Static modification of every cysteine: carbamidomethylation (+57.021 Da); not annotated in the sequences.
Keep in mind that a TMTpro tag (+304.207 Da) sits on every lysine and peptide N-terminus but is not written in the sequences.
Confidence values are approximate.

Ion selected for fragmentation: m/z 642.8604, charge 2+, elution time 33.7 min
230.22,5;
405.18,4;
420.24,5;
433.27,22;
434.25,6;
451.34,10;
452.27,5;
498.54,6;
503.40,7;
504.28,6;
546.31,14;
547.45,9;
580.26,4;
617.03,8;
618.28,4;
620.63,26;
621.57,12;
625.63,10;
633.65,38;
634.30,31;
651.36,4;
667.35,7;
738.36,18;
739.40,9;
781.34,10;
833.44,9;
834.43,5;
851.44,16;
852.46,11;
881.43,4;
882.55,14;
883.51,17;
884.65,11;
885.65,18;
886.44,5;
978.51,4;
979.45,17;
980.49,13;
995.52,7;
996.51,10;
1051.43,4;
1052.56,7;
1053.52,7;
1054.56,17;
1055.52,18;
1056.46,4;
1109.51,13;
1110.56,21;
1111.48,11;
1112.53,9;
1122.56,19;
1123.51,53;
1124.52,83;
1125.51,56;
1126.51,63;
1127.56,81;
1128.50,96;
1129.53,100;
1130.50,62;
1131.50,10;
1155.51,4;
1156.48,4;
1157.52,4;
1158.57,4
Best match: ELSAEYLR
Conf.: very likely, 90%
Not ruled out: nothing close
Mods: only the fixed ones; Chemical formula: C51[13C]7H94N12[15N]2O18; Error: +1.3 ppm; Matched intensity: 16%; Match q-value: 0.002; Species: Homo sapiens; Order taken from the database: Y6-L7
Labelled peaks: 433.27 = y3-H2O | 451.34 = y3 | 580.26 = y4 | 633.65 = p-H2O++ | 651.36 = y5 | 738.36 = y6 | 739.40 = y6 13C | 833.44 = y7-H2O | 851.44 = y7 | 979.45 = b6-H2O | 980.49 = b6-H2O 13C | 1110.56 = b7 | 1111.48 = b7 13C

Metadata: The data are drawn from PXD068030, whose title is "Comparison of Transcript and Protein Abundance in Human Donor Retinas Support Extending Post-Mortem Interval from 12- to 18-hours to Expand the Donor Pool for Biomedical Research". The sample derives from Homo sapiens. Sample conditions: material: retina (macular punch inferior to fovea); mixed in multiplex: post-mortem interval 12 h and 18 h, 7 donors; fraction: high pH fraction 23% acetonitrile. Digestion of the proteins employed trypsin. Which instrument and fragmentation? Orbitrap Eclipse and CID. Fragment masses are of low resolution, good to about 0.5 m/z.